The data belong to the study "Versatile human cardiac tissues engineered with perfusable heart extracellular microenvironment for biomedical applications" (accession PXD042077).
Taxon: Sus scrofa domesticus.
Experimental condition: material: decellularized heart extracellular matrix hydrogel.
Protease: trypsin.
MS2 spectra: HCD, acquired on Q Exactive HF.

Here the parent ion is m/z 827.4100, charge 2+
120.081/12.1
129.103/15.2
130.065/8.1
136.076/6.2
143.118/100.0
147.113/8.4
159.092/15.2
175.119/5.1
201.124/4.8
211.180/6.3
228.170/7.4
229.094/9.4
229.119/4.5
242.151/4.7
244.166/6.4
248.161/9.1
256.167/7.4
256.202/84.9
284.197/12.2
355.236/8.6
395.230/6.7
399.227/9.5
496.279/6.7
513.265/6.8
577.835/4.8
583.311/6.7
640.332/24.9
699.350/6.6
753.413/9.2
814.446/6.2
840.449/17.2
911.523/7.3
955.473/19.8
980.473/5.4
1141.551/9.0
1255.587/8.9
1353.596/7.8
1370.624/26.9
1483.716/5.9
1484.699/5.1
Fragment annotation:
  147.11 y1 +K
  248.16 y2 +T
  395.23 y3 +F
  496.28 y4 +T
  583.31 y5 +S
  640.33 y6 +G
  753.41 y7 +L
  840.45 y8 +S
  955.47 y9 +D
  1141.55 y10 +W
  1255.59 y11 +N
  1370.62 y12 +D
  1483.72 y13 +L
  284.20 b2 +[Carbamidomethyl]-LL
  399.23 b3 +D
  513.27 b4 +N
  699.35 b5 +W
  129.10 y1-H2O
  1353.60 y12-NH3
  143.12 a1
  256.20 a2
  201.12 internal SL
  229.12 internal LD
  120.08 Imm-F
  159.09 Imm-W
Peptide call: [Carbamidomethyl]-LLDNWDSLGSTFTK
Est. probability: 75%
Alternatives: n/a